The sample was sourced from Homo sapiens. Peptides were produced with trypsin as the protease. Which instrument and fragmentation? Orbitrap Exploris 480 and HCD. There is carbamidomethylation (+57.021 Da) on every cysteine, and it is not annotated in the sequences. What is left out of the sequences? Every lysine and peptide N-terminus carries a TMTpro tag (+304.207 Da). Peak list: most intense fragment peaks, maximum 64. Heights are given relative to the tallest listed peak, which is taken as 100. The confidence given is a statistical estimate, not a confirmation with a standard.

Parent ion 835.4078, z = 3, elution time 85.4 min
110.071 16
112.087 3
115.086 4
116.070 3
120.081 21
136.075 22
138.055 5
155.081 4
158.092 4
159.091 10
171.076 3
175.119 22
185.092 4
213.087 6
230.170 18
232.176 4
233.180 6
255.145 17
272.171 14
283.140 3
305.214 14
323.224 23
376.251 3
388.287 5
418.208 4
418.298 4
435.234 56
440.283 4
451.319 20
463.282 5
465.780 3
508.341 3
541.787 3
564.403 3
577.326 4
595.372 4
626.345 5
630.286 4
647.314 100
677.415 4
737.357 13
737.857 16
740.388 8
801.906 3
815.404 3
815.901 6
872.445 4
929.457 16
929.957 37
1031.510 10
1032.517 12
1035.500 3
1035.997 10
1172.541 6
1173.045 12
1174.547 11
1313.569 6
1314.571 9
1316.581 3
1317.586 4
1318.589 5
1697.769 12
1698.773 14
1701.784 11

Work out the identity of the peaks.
[(175.119, "y1+"), (272.171, "y2+"), (435.234, "y3+"), (647.314, "y5+"), (1031.510, "y9+"), (577.326, "b3+"), (740.388, "b4+"), (541.787, "b6++"), (737.357, "b9++"), (815.404, "b11++"), (929.457, "b13++"), (1035.500, "b15++"), (158.092, "y1-NH3+"), (255.145, "y2-NH3+"), (418.208, "y3-NH3+"), (630.286, "y5-NH3+"), (185.092, "internal DP-CO"), (213.087, "internal DP"), (112.087, "imm. R-NH3"), (120.081, "imm. F"), (136.075, "imm. Y"), (159.091, "imm. W"), (305.214, "intact tag"), (737.857, "b9++ 13C"), (1032.517, "y9+ 13C")]

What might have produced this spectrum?
GSQYWRFEDGVLDPDYPR (confidence 0.99)

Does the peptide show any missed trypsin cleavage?
Cleavage was missed after R6, for a total of 1.

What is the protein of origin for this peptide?
Vitronectin (VTN, P04004), residues 224 to 241.